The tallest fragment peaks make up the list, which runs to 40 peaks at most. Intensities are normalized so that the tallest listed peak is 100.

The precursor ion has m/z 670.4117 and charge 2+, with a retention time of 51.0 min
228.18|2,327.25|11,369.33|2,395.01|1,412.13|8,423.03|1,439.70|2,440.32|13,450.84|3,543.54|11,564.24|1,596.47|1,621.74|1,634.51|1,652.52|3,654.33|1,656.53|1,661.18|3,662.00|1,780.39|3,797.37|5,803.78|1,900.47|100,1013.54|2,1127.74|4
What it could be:
1. VLNLPFLPSIAR - 99%
Formula: C64H106N16O15 | Monoisotopic mass: 1338.8024 Da | Matched intensity: 88% | Bond coverage: 4 of 11 | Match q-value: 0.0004 | From protein: Bifunctional purine biosynthesis protein PurH (purH, A0A136WCX4) | Location: 275-286 | Organism: Anaerotignum neopropionicum | Order not shown by the fragments: V1-L2, P5-L7, P8-R12
Explained peaks: 327.25 -> b3 | 412.13 -> a4 | 440.32 -> b4 | 450.84 -> y8²⁺ | 543.54 -> y5 | 780.39 -> b7-NH3 | 797.37 -> b7 | 900.47 -> y8 | 1013.54 -> y9 | 1127.74 -> y10

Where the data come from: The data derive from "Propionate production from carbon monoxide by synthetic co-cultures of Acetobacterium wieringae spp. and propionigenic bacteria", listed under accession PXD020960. Organisms in this study: Acetobacterium wieringae and Anaerotignum neopropionicum DSM 3847. Cell pellets lysed in SDS buffer with sonication; 60 µg protein run shortly on SDS-PAGE, lane cut into four slices, reduced, alkylated, in-gel trypsin digested, C18 cleanup; nanoLC C18 reversed phase, LTQ-Orbitrap XL positive mode, data-dependent CID MS/MS, label-free quantitation. Recorded for this sample: strain: Acetobacterium wieringae strain JM + Anaerotignum neopropionicum DSM 3847; material: cell pellet; treatment: carbon monoxide with 20 mM acetate; medium: basal medium with 1 mM formate, 0.1 g/L yeast extract, 20 mM acetate, CO/N2/CO2 (50:30:20) headspace; time: day 15; extract: SDS lysate, in-gel trypsin digest; fraction: gel slice 1. Digested with trypsin. Peptide fragmentation: CID. Low-resolution MS/MS; allow 0.5 m/z on fragment masses.